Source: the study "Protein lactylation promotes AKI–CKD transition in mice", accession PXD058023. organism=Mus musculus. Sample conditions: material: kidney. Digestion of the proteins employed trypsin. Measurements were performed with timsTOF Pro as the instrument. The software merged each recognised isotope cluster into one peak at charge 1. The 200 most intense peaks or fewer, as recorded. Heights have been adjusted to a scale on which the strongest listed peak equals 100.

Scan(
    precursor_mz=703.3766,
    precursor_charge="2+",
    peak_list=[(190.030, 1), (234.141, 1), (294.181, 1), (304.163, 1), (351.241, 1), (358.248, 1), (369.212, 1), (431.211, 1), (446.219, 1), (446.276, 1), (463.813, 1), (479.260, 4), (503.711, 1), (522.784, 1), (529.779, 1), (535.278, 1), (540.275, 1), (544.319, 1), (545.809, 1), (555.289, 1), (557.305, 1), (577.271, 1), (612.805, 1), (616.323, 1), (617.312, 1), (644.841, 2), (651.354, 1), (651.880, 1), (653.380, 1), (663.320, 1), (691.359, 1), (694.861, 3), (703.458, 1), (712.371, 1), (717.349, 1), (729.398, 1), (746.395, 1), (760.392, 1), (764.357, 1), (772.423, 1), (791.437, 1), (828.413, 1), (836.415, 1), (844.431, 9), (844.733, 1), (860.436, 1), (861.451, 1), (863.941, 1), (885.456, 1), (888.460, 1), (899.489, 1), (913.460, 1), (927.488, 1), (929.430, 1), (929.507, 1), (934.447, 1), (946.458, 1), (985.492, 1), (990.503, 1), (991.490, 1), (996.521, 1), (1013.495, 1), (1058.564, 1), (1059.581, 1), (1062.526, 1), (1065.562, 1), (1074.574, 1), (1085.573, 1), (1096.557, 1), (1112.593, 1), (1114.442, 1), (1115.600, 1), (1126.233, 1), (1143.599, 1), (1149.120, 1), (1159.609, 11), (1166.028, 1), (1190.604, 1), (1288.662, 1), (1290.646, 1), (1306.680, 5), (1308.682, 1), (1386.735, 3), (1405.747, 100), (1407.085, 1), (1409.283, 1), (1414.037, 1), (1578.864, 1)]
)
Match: VFTK(hib)DIHGQFK
Estimated probability: 85%
PTMs: hydroxyisobutyrylation on K4 | Calculated monoisotopic mass: 1404.7402 Da | Error: -1.1 ppm | Intensity explained: 82% | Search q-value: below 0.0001 | Source protein: Protein transport protein Sec23A (Sec23a, Q01405) | Taxon: Mus musculus | Neutral mass: 1404.739 Da | Order taken from the database: G8-Q9, F10-K11
What each peak is: 294.181 is y2+ | 431.211 is internal TK(hib)D | 479.260 is y4+ | 529.779 is y8++ | 544.319 is b4-H2O+ | 616.323 is y5+ | 644.841 is y10-H2O++ | 694.861 is parent-NH3++ | 712.371 is y6-NH3+ | 729.398 is y6+ | 772.423 is b6-H2O+ | 844.431 is y7+ | 927.488 is b7+ | 1058.564 is y8+ | 1159.609 is y9+ | 1288.662 is y10-H2O+ | 1306.680 is y10+ | 1405.747 is parent+